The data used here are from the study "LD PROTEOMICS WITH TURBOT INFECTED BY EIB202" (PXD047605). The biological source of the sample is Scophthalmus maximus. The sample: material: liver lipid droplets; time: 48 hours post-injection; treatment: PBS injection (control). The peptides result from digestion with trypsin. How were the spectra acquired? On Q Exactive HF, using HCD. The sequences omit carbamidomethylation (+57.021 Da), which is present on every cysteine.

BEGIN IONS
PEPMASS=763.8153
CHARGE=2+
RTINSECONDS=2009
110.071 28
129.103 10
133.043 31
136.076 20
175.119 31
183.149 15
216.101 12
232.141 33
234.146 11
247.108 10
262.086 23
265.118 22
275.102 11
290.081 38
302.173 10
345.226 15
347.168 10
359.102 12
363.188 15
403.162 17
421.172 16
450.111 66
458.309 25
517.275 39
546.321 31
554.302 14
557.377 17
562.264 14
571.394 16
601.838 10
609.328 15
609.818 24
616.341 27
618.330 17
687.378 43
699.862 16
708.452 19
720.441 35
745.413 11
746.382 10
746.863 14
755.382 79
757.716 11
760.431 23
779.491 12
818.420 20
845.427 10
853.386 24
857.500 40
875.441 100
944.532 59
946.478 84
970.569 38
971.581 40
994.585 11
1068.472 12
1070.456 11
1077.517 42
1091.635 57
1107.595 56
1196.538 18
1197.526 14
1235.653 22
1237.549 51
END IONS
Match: CECMAGMAVGLDGR
Estimated confidence: 99%
Chemical formula: C58H99N19O21S4; Error: +1.0 ppm; Backbone bonds with an ion: 11 of 13; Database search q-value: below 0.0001; Residues whose order the peaks leave open: C1-E2, G10-L11
Annotation: a(1)+ 133.04, y(1)+ 175.12, y(2)+ 232.14, a(2)+ 262.09, b(2)+ 290.08, y(3)+ 347.17, b(3)+ 450.11, y(5)+ 517.28, y(6)+ 616.34, y(7)+ 687.38, y(8)+ 818.42, y(9)+ 875.44, y(10)+ 946.48, y(11)+ 1077.52, y(12)+ 1237.55
Likely co-fragmented peptide: EYQYSHYVIGLR, 2+, precursor 764.38. Ions: y(3)+ 345.23, b(3)+ 421.17, y(4)+ 458.31, y(5)+ 557.38, y(6)+ 720.44, y(7)+ 857.50, y(8)+ 944.53, b(8)+ 1070.46, y(9)+ 1107.60, y(10)+ 1235.65